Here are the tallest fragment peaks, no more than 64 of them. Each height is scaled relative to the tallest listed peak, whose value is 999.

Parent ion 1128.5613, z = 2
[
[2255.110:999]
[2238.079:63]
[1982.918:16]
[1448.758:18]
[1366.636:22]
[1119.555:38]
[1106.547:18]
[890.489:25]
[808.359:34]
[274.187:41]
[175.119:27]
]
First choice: NLAQFPDTITGADTSSLVEVR and a sodium ion in place of a proton (+21.982 Da), position not fixed by the fragments (prob. 0.40)
Fragment ions:
y1 175.119
y2 274.187
y8 890.489
y14 1448.758
b7 808.359
b13 1366.636
b19 1982.918
precursor-H2O(2+) 1119.555

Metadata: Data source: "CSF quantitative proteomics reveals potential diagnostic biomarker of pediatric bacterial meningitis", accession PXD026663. Sample from Homo sapiens. Sample conditions: material: cerebrospinal fluid. For digestion, trypsin was used. The instrument was Q Exactive. Fragments with a clear isotope pattern were recalculated as singly charged ions.